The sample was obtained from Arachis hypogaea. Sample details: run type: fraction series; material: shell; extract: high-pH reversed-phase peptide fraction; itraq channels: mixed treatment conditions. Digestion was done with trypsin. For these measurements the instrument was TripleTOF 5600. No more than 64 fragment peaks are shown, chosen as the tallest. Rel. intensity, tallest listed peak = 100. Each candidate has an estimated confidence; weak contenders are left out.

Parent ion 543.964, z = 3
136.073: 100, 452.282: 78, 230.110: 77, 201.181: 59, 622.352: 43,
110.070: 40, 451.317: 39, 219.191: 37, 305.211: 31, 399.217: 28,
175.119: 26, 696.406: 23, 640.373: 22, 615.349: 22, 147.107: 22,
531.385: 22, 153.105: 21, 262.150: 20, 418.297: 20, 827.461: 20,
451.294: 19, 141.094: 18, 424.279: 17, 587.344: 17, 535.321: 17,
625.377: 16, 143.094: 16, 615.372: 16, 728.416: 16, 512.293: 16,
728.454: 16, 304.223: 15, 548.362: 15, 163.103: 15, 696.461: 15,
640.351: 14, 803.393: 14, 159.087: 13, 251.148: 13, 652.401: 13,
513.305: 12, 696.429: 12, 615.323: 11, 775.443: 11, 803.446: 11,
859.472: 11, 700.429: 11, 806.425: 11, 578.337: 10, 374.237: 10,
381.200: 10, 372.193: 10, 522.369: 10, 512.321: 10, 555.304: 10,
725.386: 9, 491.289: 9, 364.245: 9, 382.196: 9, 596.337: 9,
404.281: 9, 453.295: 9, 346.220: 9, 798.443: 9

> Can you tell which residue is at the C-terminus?
R = arginine.

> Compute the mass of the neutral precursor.
A neutral mass of 1628.870 Da follows from (m/z − 1.00728) × 3.

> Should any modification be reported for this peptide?
Yes. Modification list: an iTRAQ 8-plex tag on the N-terminus.

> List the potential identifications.
1. [iTRAQ8plex]-FTSYMALIHSR, 99%

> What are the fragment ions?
[(110.070, "H immonium"), (136.073, "Y immonium"), (175.119, "y1"), (262.150, "y2"), (305.211, "whole tag"), (381.200, "y3-H2O"), (399.217, "y3"), (424.279, "a1"), (452.282, "b1"), (512.293, "y4"), (535.321, "b2-H2O"), (622.352, "b3-H2O"), (625.377, "y5"), (640.351, "b3"), (696.406, "y6"), (827.461, "y7")]

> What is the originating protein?
glutamate synthase (NADH) (Ahy_B06g085234, A0A444YTY5), residues 309 to 319.

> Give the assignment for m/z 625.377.
m/z 625.377 is y5: the last 5 residues (LIHSR), charge 1+.

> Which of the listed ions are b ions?
b1 and b3.